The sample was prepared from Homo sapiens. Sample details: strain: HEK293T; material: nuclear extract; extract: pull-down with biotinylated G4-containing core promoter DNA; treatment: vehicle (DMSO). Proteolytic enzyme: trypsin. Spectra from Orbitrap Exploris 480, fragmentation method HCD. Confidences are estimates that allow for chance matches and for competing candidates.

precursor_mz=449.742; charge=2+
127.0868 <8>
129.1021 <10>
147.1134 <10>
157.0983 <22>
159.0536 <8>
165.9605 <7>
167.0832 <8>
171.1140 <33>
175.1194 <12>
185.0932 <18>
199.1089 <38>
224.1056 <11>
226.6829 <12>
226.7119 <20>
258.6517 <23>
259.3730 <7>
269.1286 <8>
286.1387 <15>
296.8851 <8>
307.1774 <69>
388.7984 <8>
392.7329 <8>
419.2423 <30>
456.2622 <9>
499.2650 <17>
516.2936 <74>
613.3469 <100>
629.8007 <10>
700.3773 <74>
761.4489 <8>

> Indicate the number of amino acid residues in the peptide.
Its length is 8 residues.

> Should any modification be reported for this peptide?
Nope.

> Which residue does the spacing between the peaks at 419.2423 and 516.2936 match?
The difference is 97.0513, which corresponds to proline (P), residue mass 97.0528.

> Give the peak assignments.
175.12 (y1 +R) | 419.24 (y3 +PF) | 516.29 (y4 +P) | 258.65 (y4²⁺) | 613.35 (y5 +P) | 307.18 (y5²⁺) | 700.38 (y6 +S) | 199.11 (b2 +TP) | 286.14 (b3 +S) | 499.27 (y4-NH3) | 171.11 (a2) | 157.10 (PS-CO internal) | 167.08 (PS-H2O internal) | 185.09 (PS internal)

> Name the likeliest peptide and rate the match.
TPSPPPFR
Posterior probability: 99%

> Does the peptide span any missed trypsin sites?
No missed sites.